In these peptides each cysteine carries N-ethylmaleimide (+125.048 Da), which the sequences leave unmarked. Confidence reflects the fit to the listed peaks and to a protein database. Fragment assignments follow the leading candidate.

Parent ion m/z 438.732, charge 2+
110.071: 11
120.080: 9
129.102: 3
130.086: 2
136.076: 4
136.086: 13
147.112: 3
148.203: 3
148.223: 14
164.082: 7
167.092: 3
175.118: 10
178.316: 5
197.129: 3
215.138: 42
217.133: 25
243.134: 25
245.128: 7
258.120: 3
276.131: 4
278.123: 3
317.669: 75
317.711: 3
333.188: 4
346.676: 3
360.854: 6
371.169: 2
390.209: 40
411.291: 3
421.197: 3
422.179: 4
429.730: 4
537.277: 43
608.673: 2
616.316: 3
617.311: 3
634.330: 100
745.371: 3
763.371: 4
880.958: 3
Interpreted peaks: [(120.080, "imm(F)"), (175.118, "y1"), (215.138, "a2"), (217.133, "PF-CO internal"), (243.134, "b2"), (245.128, "PF internal"), (317.669, "y6²⁺"), (333.188, "y3"), (390.209, "y4"), (429.730, "prec-H2O²⁺"), (537.277, "y5"), (616.316, "y6-H2O"), (634.330, "y6"), (763.371, "y7")]
Peptide call: IEPFGSAR [99%]
Modifications: none | Elemental formula: C39H61N11O12 | Theoretical neutral mass: 875.4501 Da | Matched intensity: 77% | Neutral mass: 875.449 Da | Order not shown by the fragments: S6-A7

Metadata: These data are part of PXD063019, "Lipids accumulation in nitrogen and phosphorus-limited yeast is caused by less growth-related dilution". Species in the dataset: Yarrowia lipolytica and Rhodotorula toruloides. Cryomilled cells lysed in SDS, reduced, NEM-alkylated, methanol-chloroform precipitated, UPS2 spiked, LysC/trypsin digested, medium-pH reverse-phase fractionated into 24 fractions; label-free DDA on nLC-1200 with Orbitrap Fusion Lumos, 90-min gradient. Experimental condition: strain: IFO0880; material: cells; method: label-free data-dependent acquisition, Orbitrap Fusion Lumos. Peptides were produced with trypsin as the protease. The method of fragmentation was HCD.